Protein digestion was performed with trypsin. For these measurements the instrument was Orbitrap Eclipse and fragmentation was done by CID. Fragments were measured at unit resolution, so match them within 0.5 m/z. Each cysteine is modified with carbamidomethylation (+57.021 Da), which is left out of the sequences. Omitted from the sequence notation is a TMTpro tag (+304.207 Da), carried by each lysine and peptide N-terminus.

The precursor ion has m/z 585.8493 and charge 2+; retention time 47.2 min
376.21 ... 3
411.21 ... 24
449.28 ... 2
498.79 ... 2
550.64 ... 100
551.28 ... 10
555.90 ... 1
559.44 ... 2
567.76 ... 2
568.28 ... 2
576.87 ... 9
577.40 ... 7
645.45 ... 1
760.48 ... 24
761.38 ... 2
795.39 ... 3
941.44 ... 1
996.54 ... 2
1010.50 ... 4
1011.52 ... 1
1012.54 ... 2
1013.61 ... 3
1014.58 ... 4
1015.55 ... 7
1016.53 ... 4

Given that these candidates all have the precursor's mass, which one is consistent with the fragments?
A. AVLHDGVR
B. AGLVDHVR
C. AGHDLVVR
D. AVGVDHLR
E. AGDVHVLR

B. Matched b and y fragment ions: 5 for A, 8 for B, 5 for C, 4 for D and 4 for E.

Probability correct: 99%
Fragment ions:
m/z 376.21: b1
m/z 411.21: y3
m/z 576.87: precursor-18^2+
m/z 760.48: b5
m/z 761.38: b5 isotope
m/z 795.39: y7
m/z 996.54: b7